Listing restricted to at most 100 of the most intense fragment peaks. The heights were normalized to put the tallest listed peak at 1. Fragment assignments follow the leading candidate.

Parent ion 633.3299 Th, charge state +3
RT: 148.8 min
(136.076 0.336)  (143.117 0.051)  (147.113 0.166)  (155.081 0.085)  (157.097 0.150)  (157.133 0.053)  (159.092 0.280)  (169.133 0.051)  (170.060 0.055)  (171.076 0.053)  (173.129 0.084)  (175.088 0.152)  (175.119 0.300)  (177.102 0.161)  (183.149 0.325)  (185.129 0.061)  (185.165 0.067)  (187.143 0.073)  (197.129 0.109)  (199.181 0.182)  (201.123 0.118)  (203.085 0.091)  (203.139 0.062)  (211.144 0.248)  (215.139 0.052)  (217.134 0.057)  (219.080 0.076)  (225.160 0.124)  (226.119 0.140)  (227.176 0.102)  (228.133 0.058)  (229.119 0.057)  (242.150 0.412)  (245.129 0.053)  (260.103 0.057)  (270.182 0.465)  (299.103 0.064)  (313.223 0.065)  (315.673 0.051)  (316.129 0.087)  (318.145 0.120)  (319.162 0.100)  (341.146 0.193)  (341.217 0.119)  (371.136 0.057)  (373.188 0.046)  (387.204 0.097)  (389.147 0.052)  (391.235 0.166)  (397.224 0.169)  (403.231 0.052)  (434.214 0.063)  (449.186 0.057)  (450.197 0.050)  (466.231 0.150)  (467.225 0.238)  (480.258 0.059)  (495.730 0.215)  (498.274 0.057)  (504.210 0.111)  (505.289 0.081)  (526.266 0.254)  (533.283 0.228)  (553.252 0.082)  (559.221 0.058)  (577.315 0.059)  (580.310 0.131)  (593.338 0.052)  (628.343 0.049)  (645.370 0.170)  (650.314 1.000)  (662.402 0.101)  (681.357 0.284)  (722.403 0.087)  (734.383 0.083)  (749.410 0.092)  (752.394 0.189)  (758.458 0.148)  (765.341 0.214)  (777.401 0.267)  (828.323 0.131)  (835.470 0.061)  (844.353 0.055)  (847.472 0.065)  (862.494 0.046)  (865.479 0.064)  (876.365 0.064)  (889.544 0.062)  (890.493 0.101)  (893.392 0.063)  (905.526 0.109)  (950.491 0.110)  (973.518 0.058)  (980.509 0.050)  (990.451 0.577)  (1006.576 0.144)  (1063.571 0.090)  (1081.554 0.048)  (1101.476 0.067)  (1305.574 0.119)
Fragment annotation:
y1: 147.113
y3: 319.162
y4: 466.231
y6: 650.314
y7: 765.341
y8: 893.392
y9: 990.451
y9(2+): 495.730
y11: 1305.574
b2: 157.097
b3: 270.182
y8-NH3: 876.365
y10-H2O: 1101.476
internal PQD: 341.146
internal PIW: 397.224
internal PSFGD: 504.210
internal PIWE: 526.266
imm(W): 159.092
Leading candidate: GVILPIWEPQDPSFGDK 99%
PTMs: none
Elemental formula: C89H132N20O26
Calculated monoisotopic mass: 1896.9622 Da
Mass error: +3.0 ppm
Matched intensity: 33%
Neutral mass: 1896.968 Da
Order not shown by the fragments: G1-V2, L4-I6, W7-E8, P12-S13, G15-D16

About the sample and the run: The origin of the sample is Mus musculus. Recorded for this sample: genotype: wild type. The protein sample was treated with trypsin for digestion. The instrument in this experiment was Q Exactive Plus; ions were fragmented by HCD.